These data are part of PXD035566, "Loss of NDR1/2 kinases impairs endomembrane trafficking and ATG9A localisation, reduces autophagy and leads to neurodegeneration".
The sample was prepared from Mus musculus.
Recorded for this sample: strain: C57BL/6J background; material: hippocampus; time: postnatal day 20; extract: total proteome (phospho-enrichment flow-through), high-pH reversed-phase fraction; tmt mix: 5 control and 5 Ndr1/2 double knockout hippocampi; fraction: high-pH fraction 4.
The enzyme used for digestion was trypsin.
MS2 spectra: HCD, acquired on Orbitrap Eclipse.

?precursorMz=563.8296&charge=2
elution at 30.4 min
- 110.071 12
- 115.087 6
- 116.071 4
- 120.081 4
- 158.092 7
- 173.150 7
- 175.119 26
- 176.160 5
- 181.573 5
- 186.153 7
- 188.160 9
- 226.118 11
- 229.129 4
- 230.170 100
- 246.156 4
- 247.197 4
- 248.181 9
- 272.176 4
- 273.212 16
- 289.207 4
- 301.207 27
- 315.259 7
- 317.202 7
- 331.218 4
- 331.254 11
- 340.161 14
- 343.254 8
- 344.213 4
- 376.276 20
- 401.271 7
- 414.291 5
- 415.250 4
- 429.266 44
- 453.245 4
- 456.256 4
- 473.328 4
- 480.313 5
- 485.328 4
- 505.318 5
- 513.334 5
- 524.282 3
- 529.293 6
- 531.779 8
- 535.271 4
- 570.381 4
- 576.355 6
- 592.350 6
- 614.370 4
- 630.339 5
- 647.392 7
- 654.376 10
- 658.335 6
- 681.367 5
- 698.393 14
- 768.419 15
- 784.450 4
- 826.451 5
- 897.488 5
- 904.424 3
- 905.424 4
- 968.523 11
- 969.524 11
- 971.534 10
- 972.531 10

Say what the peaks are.
y1 +R	175.12
y2 +A	246.16
y6	698.39
y7 +Q	826.45
b1 +[TMT6plex]-A	301.21
b2 +Q	429.27
b4 +PQ	654.38
b5 +N	768.42
y1-NH3	158.09
y2-NH3	229.13
y4-NH3	456.26
y6-NH3	681.37
a1	273.21
a2	401.27
internal-PQN	340.16
internal-PQNL	453.25
internal-PQNLA	524.28
tag ion	230.17

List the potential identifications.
{"[TMT6plex]-AQPQNLAR": "near certain"}

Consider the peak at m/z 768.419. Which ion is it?
The ion b5 accounts for m/z 768.419: the first 5 residues (AQPQN), charge 1+.